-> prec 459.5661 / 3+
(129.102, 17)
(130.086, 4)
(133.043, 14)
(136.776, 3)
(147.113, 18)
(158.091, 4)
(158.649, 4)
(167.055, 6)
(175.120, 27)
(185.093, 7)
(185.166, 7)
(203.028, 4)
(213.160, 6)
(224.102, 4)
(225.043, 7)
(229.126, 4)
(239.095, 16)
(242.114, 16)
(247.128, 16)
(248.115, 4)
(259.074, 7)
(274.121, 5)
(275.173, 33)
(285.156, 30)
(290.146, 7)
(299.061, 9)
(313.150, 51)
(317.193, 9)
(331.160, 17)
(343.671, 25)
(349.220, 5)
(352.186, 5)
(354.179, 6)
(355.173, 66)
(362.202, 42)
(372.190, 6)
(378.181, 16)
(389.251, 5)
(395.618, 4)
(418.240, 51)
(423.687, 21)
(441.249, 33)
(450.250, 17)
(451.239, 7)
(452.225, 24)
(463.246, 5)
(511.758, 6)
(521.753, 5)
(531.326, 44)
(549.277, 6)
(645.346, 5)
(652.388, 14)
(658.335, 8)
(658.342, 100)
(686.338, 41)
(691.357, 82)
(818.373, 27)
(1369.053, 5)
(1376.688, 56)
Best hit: [Gln->pyro-Glu]-QSRPPHC[Carbamidomethyl]LTAAR (confidence 99%)
Modifications: cyclisation to pyroglutamate on the N-terminus and carbamidomethylation on C7
Molecular formula: C57H93N21O17S
Calculated monoisotopic mass: 1375.6779 Da
Error: -1.0 ppm
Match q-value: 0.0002
Species: Trichoplusia ni
Residues whose order the peaks leave open: Q1-R3
Matched peaks: a6 (658.34) | y6 (691.36) | b3 (355.17) | p (1376.69) | y4 (418.24) | y5 (531.33) | b6 (686.34) | y1 (175.12) | b6²⁺ (343.67) | b4 (452.23) | b7²⁺ (423.69) | imm. C(cam) (133.04) | y3 (317.19) | b5 (549.28) | y9²⁺ (511.76) | b9-H2O²⁺ (521.75) | y2-NH3 (229.13) | y1-NH3 (158.09)

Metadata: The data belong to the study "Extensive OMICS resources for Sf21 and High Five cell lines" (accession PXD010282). The study's record names Spodoptera frugiperda and Trichoplusia ni. Proteins were subjected to digestion with trypsin. Charge deconvolution was applied to those fragments whose charge was readable.